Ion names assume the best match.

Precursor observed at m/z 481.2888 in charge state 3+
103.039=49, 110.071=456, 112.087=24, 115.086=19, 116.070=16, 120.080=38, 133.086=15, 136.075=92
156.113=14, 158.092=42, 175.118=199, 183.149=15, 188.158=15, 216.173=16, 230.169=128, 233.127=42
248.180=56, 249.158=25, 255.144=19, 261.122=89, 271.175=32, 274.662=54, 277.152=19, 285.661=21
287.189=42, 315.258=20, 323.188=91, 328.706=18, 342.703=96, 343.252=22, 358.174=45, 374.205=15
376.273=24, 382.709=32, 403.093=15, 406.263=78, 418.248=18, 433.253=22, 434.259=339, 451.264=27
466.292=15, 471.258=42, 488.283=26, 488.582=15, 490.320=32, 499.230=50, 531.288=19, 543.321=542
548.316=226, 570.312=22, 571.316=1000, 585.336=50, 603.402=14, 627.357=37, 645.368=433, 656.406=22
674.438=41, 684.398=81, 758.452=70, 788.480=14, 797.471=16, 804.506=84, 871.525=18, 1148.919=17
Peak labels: 175.118 y1 +R, 451.264 y3 +YI, 548.316 y4 +P, 274.662 y4²⁺, 645.368 y5 +P, 323.188 y5²⁺, 758.452 y6 +L, 287.189 b1 +(tmt)-G, 434.259 b2 +F, 571.316 b3 +H, 684.398 b4 +L, 342.703 b4²⁺, 158.092 y1-NH3, 271.175 y2-NH3, 433.253 y3-H2O, 531.288 y4-NH3, 406.263 a2, 543.321 a3, 656.406 a4, 233.127 internal PY-CO, 249.158 internal YI-CO, 261.122 internal PY, 277.152 internal YI, 358.174 internal PPY, 374.205 internal PYI, 471.258 internal LPPY, 110.071 imm H, 112.087 imm R-NH3, 120.080 imm F, 136.075 imm Y, 230.169 tag ion
Rank 1: (tmt)-GFHLLPPYIR
Match probability: 99%
Other possibilities: -
PTMs: a TMT 6/10/11-plex tag on the N-terminus
Chemical formula: C68[13C]4H109N16[15N]O14
Monoisotopic mass: 1440.8444 Da
Share of listed intensity explained: 84%
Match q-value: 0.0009
Precursor neutral mass: 1440.845 Da

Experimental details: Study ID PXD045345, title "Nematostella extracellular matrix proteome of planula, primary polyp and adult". Biological source: Nematostella vectensis. The sample: material: decellularized mesoglea (extracellular matrix). Digested with trypsin. The instrument was Q Exactive.